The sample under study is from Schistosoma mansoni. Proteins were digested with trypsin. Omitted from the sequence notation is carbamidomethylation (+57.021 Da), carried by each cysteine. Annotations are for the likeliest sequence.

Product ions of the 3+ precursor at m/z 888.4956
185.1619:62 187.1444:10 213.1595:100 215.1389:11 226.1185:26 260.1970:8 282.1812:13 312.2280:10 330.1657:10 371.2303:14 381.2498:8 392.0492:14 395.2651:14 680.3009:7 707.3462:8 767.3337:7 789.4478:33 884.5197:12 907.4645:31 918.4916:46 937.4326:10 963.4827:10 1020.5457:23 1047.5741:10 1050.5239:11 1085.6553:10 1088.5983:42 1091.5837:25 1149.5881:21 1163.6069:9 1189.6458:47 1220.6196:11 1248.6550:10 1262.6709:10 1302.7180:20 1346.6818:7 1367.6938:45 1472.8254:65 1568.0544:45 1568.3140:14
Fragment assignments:
mz,ion
260.1970,y2
789.4478,y7
918.4916,y8
1088.5983,y10
1189.6458,y11
1302.7180,y12
1472.8254,y14
213.1595,b2
312.2280,b3
1248.6550,b12
371.2303,y3-17
381.2498,b4-18
185.1619,a2
187.1444,int(IT-28)
215.1389,int(IT)
330.1657,int(SIE)
Proposed sequence: VLVSIEGQDHLGIITGIETQTAQIK, fairly confident, 90%
Mods: none | Molecular formula: C117H199N31O39 | Error: +4.1 ppm